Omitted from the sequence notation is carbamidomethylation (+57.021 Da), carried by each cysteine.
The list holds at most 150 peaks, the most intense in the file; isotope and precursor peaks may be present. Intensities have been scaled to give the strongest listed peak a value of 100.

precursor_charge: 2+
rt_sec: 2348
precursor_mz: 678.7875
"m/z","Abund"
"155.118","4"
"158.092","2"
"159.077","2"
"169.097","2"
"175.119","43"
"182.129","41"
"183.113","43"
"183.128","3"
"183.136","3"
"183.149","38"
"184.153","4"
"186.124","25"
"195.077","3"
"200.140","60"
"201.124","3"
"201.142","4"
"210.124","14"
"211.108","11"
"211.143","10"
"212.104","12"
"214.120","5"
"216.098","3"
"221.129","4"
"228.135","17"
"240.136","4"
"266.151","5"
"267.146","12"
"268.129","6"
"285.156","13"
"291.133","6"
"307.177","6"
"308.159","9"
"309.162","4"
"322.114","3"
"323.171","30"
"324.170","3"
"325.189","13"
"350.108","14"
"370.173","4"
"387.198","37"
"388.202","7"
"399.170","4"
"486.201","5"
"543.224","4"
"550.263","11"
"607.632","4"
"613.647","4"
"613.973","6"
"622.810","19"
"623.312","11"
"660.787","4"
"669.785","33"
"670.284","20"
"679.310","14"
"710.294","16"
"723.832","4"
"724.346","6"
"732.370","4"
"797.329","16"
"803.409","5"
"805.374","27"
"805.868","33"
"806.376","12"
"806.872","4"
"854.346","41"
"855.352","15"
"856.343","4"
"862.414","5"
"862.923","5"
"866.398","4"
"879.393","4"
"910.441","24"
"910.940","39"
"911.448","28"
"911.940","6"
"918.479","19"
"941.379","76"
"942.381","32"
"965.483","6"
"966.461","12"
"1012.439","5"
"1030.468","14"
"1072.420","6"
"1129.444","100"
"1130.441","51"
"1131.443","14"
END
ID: QVGMSGSCYPDR
Assignment confidence: confident
Chemical formula: C54H85N17O20S2; Calculated mass: 1355.5598 Da; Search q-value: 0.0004; Measured neutral mass: 1355.560 Da
Matched peaks:
158.092 y1-NH3
175.119 y1
200.140 a2
201.142 a2 isotope
210.124 b2-H2O
211.108 b2-NH3
228.135 b2
267.146 b3-H2O
268.129 b3-NH3
285.156 b3
370.173 y3-NH3
387.198 y3
388.202 y3 isotope
399.170 y6 2+
486.201 b5-NH3
543.224 b6-NH3
550.263 y4
669.785 precursor-H2O 2+
670.284 precursor-H2O 2+ isotope
710.294 y5
797.329 y6
854.346 y7
855.352 y7 isotope
941.379 y8
942.381 y8 isotope
1072.420 y9
1129.444 y10
1130.441 y10 isotope
1131.443 y10 2nd isotope

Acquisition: Digested with trypsin. Spectra from Q Exactive.